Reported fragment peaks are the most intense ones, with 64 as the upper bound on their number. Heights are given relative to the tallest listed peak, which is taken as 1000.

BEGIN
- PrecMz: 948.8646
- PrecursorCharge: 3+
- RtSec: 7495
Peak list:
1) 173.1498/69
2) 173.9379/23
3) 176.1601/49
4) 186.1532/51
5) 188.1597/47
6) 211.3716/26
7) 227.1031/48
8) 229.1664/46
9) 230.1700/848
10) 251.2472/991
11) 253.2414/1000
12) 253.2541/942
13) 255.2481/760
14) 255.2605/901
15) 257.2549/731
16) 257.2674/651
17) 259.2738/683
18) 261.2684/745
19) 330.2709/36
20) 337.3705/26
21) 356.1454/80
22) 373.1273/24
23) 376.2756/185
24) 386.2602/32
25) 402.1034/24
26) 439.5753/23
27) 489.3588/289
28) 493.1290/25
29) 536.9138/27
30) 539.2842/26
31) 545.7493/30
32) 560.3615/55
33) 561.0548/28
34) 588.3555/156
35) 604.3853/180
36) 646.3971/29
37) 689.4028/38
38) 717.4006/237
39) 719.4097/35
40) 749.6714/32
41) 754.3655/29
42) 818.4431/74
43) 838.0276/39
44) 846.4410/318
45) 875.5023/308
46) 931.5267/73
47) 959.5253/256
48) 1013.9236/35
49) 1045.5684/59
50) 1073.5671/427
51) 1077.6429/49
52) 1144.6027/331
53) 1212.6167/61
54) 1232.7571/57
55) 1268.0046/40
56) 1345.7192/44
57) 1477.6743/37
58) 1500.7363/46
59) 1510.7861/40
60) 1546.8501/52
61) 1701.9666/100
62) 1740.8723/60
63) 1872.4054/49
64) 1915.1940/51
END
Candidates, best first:
1) (ac)-STK(tmt)EELNAPEEIK(tmt)GVDDLK(tmt) - 99%
Modifications: acetylation on the N-terminus, a TMT 6/10/11-plex tag on K3, a TMT 6/10/11-plex tag on K13 and a TMT 6/10/11-plex tag on K19
Chemical formula: C116[13C]12H213N26[15N]3O42
Precursor error: -0.6 ppm
Explained intensity: 31%
Bonds covered: 12 of 18
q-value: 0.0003
Protein's organism: Mytilus galloprovincialis
Measured neutral mass: 2843.572 Da
Peak annotations:
376.2756	y1 +K(tmt)
489.3588	y2 +L
604.3853	y3 +D
719.4097	y4 +D
875.5023	y6 +GV
1232.7571	y7 +K(tmt)
588.3555	b3 +(ac)-STK(tmt)
717.4006	b4 +E
846.4410	b5 +E
959.5253	b6 +L
1073.5671	b7 +N
1144.6027	b8 +A
560.3615	a3
689.4028	a4
818.4431	a5
931.5267	a6
1045.5684	a7
356.1454	internal-PEE
230.1700	cleaved tag

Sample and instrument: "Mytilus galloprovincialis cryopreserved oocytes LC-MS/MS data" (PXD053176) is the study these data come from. The specimen is from Mytilus galloprovincialis. Sample conditions: material: oocytes; multiplexed conditions: seawater control, DMSO 1.5 M, ethylene glycol 1.5 M, each cryoprotectant with flash freezing or monitored slow freezing; fraction: 3. Protease for the digest: trypsin. The instrument was LTQ Orbitrap Elite.